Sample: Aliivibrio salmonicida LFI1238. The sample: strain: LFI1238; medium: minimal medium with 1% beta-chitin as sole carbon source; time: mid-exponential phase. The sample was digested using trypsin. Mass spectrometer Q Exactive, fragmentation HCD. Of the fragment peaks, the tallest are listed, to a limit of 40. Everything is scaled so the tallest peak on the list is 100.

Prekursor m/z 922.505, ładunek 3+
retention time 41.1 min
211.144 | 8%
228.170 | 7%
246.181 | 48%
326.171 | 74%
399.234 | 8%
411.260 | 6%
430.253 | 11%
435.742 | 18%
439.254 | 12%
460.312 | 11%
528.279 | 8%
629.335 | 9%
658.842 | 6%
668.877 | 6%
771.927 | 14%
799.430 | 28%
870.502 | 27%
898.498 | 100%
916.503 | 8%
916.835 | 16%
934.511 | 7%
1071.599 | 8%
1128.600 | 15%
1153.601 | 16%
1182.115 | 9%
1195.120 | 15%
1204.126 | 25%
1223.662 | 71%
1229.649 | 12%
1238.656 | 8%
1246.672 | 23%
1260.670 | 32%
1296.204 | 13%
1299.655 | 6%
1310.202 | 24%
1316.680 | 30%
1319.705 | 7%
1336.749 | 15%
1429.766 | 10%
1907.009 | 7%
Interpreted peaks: y2 = 246.181 | y4 = 460.312 | y7^2 = 430.253 | y10 = 1128.600 | y11 = 1229.649 | y12 = 1316.680 | y12^2 = 658.842 | y13 = 1429.766 | y14^2 = 771.927 | y17^2 = 934.511 | b3 = 399.234 | b4 = 528.279 | b7 = 799.430 | b8 = 898.498 | b11 = 1223.662 | b12 = 1336.749 | b12^2 = 668.877 | b18 = 1907.009 | b21^2 = 1153.601 | b22^2 = 1204.126 | b23^2 = 1260.670 | b24^2 = 1310.202 | y2-H2O = 228.170 | y12-NH3 = 1299.655 | y24-H2O^2 = 1296.204 | b22-H2O^2 = 1195.120 | a8 = 870.502 | precursor-H2O^3 = 916.503 | precursor-NH3^3 = 916.835 | internal PI = 211.144 | internal PID = 326.171 | internal PIDI = 439.254
First choice: RIEELTGVPIDIISTGPDRNETIVK
Match confidence: 0.99
Mods: none
Intensity explained: 89%
Bond coverage: 14 of 24
Protein match: Adenylosuccinate synthetase (purA, B6EMQ2)
Position in protein: 408-432
Protein's organism: Aliivibrio salmonicida